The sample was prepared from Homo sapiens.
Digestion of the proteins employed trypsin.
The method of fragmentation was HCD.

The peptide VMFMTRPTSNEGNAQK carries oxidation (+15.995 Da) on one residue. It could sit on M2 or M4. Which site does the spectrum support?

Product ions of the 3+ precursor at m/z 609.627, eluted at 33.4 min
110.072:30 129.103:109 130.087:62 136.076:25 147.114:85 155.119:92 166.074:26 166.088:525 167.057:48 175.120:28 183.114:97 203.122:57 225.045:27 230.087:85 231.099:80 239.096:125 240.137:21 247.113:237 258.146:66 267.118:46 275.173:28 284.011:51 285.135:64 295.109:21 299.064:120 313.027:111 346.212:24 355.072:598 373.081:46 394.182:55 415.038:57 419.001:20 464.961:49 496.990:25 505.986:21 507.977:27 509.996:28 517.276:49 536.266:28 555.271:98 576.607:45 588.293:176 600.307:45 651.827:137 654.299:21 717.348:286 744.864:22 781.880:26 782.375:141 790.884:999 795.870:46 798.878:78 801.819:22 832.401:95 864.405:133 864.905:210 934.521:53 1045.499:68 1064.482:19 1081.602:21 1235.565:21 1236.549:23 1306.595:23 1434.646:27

b2 at 247.113, y13++ at 717.348 and y14++ at 790.884 can be explained by M2 but not by M4. Site assignment: M2 (VM(ox)FMTRPTSNEGNAQK).

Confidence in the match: secure
Interpreted peaks:
m/z 129.103: y1-H2O
m/z 130.087: y1-NH3
m/z 147.114: y1
m/z 183.114: b2-CH4SO
m/z 247.113: b2
m/z 258.146: y2-NH3
m/z 275.173: y2
m/z 346.212: y3
m/z 394.182: b3
m/z 517.276: y5
m/z 536.266: int FMTR
m/z 576.607: y15+++
m/z 588.293: precursor-CH4SO+++
m/z 651.827: y12++
m/z 717.348: y13++
m/z 781.880: y14-H2O++
m/z 782.375: b6
m/z 790.884: y14++
m/z 832.401: y15-CH4SO++
m/z 864.405: y15++
m/z 864.905: y15++ isotope
m/z 1045.499: y10